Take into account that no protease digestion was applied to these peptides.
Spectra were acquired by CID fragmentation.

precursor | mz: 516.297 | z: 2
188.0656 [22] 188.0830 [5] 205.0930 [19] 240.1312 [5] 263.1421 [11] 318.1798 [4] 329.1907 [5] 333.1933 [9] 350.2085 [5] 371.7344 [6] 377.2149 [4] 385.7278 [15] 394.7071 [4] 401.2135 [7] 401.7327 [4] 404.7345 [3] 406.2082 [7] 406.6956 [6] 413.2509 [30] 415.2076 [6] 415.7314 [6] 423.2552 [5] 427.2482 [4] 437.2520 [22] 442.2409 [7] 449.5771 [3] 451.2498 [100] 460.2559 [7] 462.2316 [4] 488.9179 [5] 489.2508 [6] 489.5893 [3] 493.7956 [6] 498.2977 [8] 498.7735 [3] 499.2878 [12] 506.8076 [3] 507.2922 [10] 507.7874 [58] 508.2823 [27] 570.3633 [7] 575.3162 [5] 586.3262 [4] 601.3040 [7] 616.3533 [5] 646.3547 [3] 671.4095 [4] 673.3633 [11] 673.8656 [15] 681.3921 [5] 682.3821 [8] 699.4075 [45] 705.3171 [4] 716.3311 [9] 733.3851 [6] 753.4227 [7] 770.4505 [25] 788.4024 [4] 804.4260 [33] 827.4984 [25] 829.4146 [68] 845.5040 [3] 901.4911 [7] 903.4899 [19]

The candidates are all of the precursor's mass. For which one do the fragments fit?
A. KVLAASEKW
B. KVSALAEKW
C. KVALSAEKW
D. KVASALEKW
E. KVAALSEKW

KVASALEKW (D). How many b and y ions does each candidate match? 8 for A, 9 for B, 9 for C, 11 for D and 9 for E.

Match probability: 0.99
Annotation:
333.1933: y2
462.2316: y3
575.3162: y4
646.3547: y5
733.3851: y6
804.4260: y7
903.4899: y8
570.3633: b6
699.4075: b7
350.2085: b7^2+
827.4984: b8
681.3921: b7-H2O
682.3821: b7-NH3
671.4095: a7
507.2922: prec-H2O^2+
507.7874: prec-NH3^2+
Further peaks fit a co-eluting peptide: ATRSGQDLW (2+), giving y2 318.1798, b3 329.1907, b6 601.3040, y6 705.3171, b7 716.3311, b8 829.4146